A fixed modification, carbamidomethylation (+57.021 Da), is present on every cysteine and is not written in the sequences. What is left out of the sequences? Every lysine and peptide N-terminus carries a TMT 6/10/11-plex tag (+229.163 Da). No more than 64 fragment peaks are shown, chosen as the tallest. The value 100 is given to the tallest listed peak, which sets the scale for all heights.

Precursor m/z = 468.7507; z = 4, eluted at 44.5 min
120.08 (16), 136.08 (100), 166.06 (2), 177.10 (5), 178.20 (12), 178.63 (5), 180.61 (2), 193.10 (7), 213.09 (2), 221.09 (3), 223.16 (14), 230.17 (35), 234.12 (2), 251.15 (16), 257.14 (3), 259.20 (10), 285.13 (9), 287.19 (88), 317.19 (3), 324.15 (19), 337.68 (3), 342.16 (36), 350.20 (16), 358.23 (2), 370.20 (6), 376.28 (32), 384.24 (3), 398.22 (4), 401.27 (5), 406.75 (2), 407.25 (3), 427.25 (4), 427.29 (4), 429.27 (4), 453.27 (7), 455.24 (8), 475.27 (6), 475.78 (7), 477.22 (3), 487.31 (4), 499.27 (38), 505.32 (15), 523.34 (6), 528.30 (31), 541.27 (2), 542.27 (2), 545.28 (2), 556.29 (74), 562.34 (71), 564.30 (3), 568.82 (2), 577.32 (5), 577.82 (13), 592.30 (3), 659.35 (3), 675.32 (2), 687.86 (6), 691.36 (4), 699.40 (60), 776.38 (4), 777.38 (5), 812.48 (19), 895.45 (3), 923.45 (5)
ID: GPN(+0.98)GYGFHLHGEK (confidence 0.99)
Modified residues: deamidation on N3
Chemical formula: C80[13C]8H128N20[15N]2O23
Calculated mass: 1870.9732 Da
Precursor error: +0.3 ppm
Explained intensity: 84%
Backbone bonds with an ion: 12 of 12
Precursor neutral mass: 1870.974 Da
Fragment ions:
120.08	immonium F
136.08	immonium Y
193.10	int GY-28
213.09	int PN(+0.98)
221.09	int GY
223.16	int HL-28
230.17	cleaved tag
251.15	int HL
257.14	int FH-28
259.20	a1
285.13	int FH
287.19	b1
317.19	y6^3
342.16	int GFH
350.20	y4^2
376.28	y1
384.24	b2
398.22	int FHL
406.75	y5^2
455.24	int GFHL
475.27	y6^2
475.78	y6^2 13C
487.31	y2-18
499.27	b3
505.32	y2
528.30	a4
556.29	b4
562.34	y3
577.32	y8^2
699.40	y4
776.38	b6
812.48	y5
895.45	a7
923.45	b7

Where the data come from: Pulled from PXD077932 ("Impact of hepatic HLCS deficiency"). Source species: Mus musculus. The sample: run type: fraction series; material: liver; genotype: Hlcs floxed; time: 24 h fasted; tmt mix: eGFP-injected control and iCre-injected Hlcs liver knockout; fraction: 3. The sample was digested using trypsin. MS2 spectra: HCD, acquired on Orbitrap Fusion Lumos.